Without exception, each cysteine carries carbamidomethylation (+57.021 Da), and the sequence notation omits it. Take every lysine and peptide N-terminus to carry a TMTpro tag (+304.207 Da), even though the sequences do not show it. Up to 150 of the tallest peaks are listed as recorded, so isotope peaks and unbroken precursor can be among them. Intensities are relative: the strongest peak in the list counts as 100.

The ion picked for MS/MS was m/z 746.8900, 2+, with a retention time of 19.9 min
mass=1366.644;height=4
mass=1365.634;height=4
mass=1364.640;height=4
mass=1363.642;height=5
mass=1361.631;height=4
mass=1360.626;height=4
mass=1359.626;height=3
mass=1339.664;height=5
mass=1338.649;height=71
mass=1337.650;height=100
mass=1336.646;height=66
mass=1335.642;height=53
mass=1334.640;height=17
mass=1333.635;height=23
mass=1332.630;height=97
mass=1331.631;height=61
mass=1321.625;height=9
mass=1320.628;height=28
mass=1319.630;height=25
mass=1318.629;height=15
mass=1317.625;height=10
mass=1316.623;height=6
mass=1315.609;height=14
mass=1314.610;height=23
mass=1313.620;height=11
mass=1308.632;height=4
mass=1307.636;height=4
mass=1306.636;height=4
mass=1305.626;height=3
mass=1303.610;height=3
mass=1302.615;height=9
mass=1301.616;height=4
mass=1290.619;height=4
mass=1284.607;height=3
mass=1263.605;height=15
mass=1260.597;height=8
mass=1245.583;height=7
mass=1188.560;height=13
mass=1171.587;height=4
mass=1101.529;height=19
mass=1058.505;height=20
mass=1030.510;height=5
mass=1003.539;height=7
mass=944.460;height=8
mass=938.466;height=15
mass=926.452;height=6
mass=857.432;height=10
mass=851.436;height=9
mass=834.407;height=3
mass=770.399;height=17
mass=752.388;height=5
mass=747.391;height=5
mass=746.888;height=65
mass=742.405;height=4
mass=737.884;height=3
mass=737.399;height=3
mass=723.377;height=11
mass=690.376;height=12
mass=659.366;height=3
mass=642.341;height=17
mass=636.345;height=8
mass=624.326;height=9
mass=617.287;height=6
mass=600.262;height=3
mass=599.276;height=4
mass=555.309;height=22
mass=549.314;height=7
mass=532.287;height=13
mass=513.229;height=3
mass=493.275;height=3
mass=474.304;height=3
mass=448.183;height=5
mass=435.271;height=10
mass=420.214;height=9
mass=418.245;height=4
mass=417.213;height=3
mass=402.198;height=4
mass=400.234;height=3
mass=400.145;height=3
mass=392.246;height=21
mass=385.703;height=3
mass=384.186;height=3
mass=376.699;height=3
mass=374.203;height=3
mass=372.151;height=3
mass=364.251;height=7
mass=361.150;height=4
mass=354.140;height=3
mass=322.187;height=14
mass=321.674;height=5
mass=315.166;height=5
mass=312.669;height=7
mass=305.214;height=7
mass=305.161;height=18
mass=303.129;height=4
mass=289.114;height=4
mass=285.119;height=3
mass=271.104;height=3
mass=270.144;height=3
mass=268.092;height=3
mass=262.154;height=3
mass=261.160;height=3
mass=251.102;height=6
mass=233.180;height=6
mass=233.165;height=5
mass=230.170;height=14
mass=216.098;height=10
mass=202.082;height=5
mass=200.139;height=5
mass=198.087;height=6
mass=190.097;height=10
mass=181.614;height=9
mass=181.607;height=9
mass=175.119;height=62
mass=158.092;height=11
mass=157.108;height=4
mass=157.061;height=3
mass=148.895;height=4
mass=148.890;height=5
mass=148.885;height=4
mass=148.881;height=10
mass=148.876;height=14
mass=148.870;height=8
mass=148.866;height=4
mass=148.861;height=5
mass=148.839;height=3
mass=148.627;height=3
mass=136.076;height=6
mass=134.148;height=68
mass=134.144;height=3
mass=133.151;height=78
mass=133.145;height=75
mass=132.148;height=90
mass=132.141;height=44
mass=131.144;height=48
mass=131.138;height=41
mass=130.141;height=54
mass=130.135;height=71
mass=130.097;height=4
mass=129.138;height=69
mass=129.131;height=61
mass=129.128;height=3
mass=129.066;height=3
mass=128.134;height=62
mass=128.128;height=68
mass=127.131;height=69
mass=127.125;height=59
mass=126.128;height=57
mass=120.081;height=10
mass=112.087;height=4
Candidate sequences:
1. SYSQSSNLFR (prob. 0.99)
Precursor error: +0.8 ppm
Intensity explained: 60%
Bonds covered: 9 of 9
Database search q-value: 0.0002
Protein's organism: Homo sapiens
Neutral mass: 1491.765 Da
Annotation: 112.087: Imm-R-NH3 | 120.081: Imm-F | 126.128: tag reporter | 127.125: tag reporter | 127.131: tag reporter | 128.128: tag reporter | 128.134: tag reporter | 129.128: tag reporter | 129.131: tag reporter | 129.138: tag reporter | 130.135: tag reporter | 130.141: tag reporter | 131.138: tag reporter | 131.144: tag reporter | 132.141: tag reporter | 132.148: tag reporter | 133.145: tag reporter | 133.151: tag reporter | 134.144: tag reporter | 134.148: tag reporter | 136.076: Imm-Y | 157.108: y1-H2O | 158.092: y1-NH3 | 175.119: y1 | 271.104: int. SSN-H2O | 285.119: int. SQS-H2O | 289.114: int. SSN | 303.129: int. SQS | 305.161: y2-NH3 | 305.214: whole tag | 315.166: int. SNL | 322.187: y2 | 364.251: a1 | 392.246: b1 | 402.198: int. SSNL | 417.213: y7-H2O++ | 418.245: y3-NH3 | 435.271: y3 | 532.287: y4-NH3 | 549.314: y4 | 555.309: b2 | 624.326: b3-H2O | 636.345: y5 | 642.341: b3 | 723.377: y6 | 737.884: prec-H2O++ | 742.405: a4 | 746.888: prec++ | 747.391: prec++ M+1 | 752.388: b4-H2O | 770.399: b4 | 834.407: y7-NH3 | 851.436: y7 | 857.432: b5 | 926.452: b6-H2O | 938.466: y8 | 944.460: b6 | 1030.510: a7 | 1058.505: b7 | 1101.529: y9 | 1171.587: b8

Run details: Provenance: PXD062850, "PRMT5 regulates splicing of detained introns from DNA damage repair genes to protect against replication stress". This sample is of Homo sapiens origin. Recorded for this sample: material: Merkel cell carcinoma cells. Peptides were generated by digestion with trypsin. The measurements used Orbitrap Eclipse as the mass spectrometer and HCD for fragmentation.